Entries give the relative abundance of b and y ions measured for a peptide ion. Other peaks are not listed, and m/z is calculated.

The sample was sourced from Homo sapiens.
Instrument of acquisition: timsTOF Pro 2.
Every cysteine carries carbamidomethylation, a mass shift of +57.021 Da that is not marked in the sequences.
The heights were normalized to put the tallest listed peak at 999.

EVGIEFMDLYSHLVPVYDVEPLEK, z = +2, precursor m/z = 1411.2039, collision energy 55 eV
486.29=581 [y4] 615.33=511 [y5] 714.40=999 [y6] 829.43=256 [y7] 1188.61=953 [y10] 1287.68=256 [y11]
1633.79=279 [b14]

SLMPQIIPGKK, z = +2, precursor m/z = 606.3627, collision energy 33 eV
332.23=146 [y3] 429.28=999 [y4] 542.37=324 [y5] 655.45=457 [y6] 783.51=245 [y7] 880.56=258 [y8]
1011.60=73 [y9]

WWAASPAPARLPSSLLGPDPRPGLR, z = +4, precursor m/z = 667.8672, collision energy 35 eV
348.22=999 [y6(2+)] 373.17=90 [b2] 442.28=378 [y4] 444.20=148 [b3] 539.31=103 [y10(2+)] 602.27=164 [b5]
695.43=267 [y6] 699.32=177 [b6] 964.53=86 [y9] 1077.62=41 [y10]

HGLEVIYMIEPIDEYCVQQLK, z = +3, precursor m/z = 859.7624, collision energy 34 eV
260.20=380 [y2] 325.19=179 [b6(2+)] 388.26=567 [y3] 406.72=567 [b7(2+)] 437.21=75 [b4] 469.74=343 [y7(2+)]
472.24=753 [b8(2+)] 516.31=552 [y4] 528.78=619 [b9(2+)] 536.28=380 [b5] 591.78=447 [y9(2+)] 593.30=380 [b10(2+)]
615.38=418 [y5] 649.37=790 [b6] 696.85=999 [y11(2+)] 698.37=350 [b12(2+)] 755.88=291 [b13(2+)] 761.37=75 [y12(2+)]
775.41=462 [y6] 812.43=574 [b7] 817.91=157 [y13(2+)] 938.48=157 [y7] 943.47=999 [b8] 1056.55=589 [b9]
1067.52=97 [y8] 1182.55=604 [y9] 1185.60=679 [b10] 1295.63=201 [y10] 1392.68=663 [y11] 1395.73=157 [b12]
1510.76=179 [b13] 1521.73=298 [y12]

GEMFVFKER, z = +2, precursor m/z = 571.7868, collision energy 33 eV
304.16=124 [y2] 318.11=305 [b3] 432.26=264 [y3] 465.18=181 [b4] 579.32=797 [y4] 678.39=999 [y5]
825.46=424 [y6] 956.50=388 [y7] 1085.54=248 [y8]

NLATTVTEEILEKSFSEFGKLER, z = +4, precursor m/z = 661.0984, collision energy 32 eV
299.17=500 [b3] 375.22=426 [y6(2+)] 600.34=962 [b6] 602.36=444 [y5] 728.88=999 [y12(2+)] 749.43=426 [y6]
971.00=870 [y16(2+)] 1021.53=592 [y17(2+)] 1071.06=906 [y18(2+)] 1112.57=185 [y9] 1199.61=500 [y10]

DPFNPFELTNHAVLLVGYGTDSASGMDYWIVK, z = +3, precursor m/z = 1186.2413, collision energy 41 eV
359.27=471 [y3] 474.20=226 [b4] 545.34=801 [y4] 656.80=113 [b11(2+)] 741.85=132 [b13(2+)] 765.35=386 [y14(2+)]
798.40=462 [b14(2+)] 823.43=104 [y6] 847.36=104 [b7] 854.94=490 [b15(2+)] 875.39=226 [y16(2+)] 904.47=481 [b16(2+)]
924.93=236 [y17(2+)] 932.98=330 [b17(2+)] 954.48=462 [y7] 1011.50=264 [y8] 1014.51=434 [b18(2+)] 1038.01=122 [y19(2+)]
1043.03=999 [b19(2+)] 1093.55=122 [b20(2+)] 1098.53=339 [y9] 1151.06=189 [b21(2+)] 1169.57=94 [y10] 1194.58=245 [b22(2+)]
1230.10=226 [b23(2+)] 1256.60=226 [y11] 1273.61=368 [b24(2+)] 1472.67=254 [y13] 1506.69=396 [b28(2+)] 1529.69=104 [y14]
1542.26=94 [y28(2+)] 1599.73=537 [b29(2+)]

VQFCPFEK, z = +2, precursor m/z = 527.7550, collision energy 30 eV
276.16=277 [y2] 423.22=251 [y3] 520.28=999 [y4] 535.23=62 [b4] 680.31=365 [y5] 779.35=101 [b6]
827.38=343 [y6] 955.43=44 [y7]

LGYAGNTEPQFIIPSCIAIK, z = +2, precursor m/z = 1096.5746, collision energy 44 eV
331.23=149 [y3] 444.32=149 [y4] 576.28=310 [b6] 604.35=324 [y5] 677.33=135 [b7] 691.38=607 [y6]
788.43=999 [y7] 806.37=837 [b8] 901.52=135 [y8] 1014.60=135 [y9] 1031.48=283 [b10] 1161.67=149 [y10]
1291.63=378 [b12] 1386.78=378 [y12] 1404.72=283 [b13] 1515.82=310 [y13]

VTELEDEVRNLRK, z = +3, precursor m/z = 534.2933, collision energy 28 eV
330.17=279 [b3] 393.26=494 [y6(2+)] 457.78=516 [y7(2+)] 515.29=623 [y8(2+)] 572.29=226 [b5] 579.81=849 [y9(2+)]
636.36=999 [y10(2+)] 700.88=978 [y11(2+)] 751.40=623 [y12(2+)] 785.51=247 [y6]